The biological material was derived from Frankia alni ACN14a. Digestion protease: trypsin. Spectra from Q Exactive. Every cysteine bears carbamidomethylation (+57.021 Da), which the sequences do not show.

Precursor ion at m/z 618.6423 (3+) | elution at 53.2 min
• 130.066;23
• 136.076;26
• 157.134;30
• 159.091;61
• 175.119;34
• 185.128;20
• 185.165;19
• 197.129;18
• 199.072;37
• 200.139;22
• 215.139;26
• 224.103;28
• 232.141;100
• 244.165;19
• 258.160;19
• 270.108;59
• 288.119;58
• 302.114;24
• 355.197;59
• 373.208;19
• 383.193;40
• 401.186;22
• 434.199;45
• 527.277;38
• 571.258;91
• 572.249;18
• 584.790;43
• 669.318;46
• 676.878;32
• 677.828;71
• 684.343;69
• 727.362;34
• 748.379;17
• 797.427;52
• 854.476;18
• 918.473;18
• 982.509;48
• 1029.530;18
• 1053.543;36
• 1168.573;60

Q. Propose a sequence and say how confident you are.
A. {"ESAIVWDAGQLLHSDGR": "99%"}

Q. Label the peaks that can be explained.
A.
m/z 157.134: int. AI-CO
m/z 159.091: imm W
m/z 175.119: y1
m/z 185.128: int. AI
m/z 199.072: b2-H2O
m/z 232.141: y2
m/z 270.108: b3-H2O
m/z 288.119: b3
m/z 302.114: int. WD
m/z 383.193: b4-H2O
m/z 434.199: y4
m/z 527.277: y10++
m/z 571.258: y5
m/z 584.790: y11++
m/z 669.318: y12-NH3++
m/z 677.828: y12++
m/z 684.343: y6
m/z 727.362: y13++
m/z 797.427: y7
m/z 982.509: y9
m/z 1053.543: y10
m/z 1168.573: y11

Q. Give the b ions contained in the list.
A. b3.

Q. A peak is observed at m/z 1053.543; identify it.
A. You are looking at y10 at m/z 1053.543, which corresponds to the last 10 residues (AGQLLHSDGR), charge 1+.